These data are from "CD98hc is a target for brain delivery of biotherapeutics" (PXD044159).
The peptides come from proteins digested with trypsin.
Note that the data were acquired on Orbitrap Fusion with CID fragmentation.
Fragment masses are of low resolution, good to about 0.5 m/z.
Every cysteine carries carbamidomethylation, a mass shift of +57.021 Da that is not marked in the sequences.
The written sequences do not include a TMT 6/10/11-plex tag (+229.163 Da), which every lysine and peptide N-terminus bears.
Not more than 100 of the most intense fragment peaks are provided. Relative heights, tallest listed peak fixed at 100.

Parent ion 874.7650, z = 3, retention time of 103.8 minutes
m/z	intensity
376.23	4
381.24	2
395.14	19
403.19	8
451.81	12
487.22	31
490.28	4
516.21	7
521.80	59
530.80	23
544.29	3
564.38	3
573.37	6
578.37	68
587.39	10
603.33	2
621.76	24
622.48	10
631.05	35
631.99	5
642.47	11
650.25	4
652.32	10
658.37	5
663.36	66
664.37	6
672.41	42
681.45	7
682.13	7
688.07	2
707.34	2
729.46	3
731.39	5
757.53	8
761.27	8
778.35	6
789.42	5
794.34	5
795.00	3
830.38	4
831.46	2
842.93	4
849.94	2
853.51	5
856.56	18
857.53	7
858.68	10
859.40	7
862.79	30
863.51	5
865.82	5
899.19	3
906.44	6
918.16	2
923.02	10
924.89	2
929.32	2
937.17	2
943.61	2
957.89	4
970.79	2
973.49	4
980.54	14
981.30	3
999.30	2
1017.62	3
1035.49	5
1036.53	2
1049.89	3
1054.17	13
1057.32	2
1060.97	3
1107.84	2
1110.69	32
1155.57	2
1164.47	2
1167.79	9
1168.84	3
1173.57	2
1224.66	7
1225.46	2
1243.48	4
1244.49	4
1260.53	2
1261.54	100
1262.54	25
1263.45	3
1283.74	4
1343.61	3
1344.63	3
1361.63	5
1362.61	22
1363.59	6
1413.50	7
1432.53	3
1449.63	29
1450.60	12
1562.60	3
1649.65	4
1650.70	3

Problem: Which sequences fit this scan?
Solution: MYGAHLASISTPEEQDFINNR
Estimated confidence: 0.99
Next best: none found

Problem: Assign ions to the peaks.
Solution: 403.19 = y3, 516.21 = y4, 663.36 = y5, 778.35 = y6, 906.44 = y7, 1035.49 = y8, 1164.47 = y9, 1261.54 = y10, 1362.61 = y11, 1449.63 = y12, 652.32 = b4, 789.42 = b5, 395.14 = b5^2, 451.81 = b6^2, 973.49 = b7, 487.22 = b7^2, 530.80 = b8^2, 1173.57 = b9, 587.39 = b9^2, 631.05 = b10^2, 1361.63 = b11, 858.68 = b14^2, 923.02 = b15^2, 980.54 = b16^2, 1054.17 = b17^2, 1110.69 = b18^2, 1167.79 = b19^2, 1224.66 = b20^2, 1155.57 = b9-H2O, 621.76 = b10-H2O^2, 672.41 = b11-H2O^2, 664.37 = y5+i, 1036.53 = y8+i, 1262.54 = y10+i, 1363.59 = y11+i, 1450.60 = y12+i

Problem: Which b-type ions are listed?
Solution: b4, b5, b6, b7, b8, b9, b10, b11, b14, b15, b16, b17, b18, b19 and b20.

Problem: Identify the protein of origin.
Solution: Brevican core protein (BCAN, Q96GW7), residues 718 to 738.

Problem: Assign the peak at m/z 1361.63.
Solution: The ion b11 accounts for m/z 1361.63: the first 11 residues (MYGAHLASIST), charge 1+.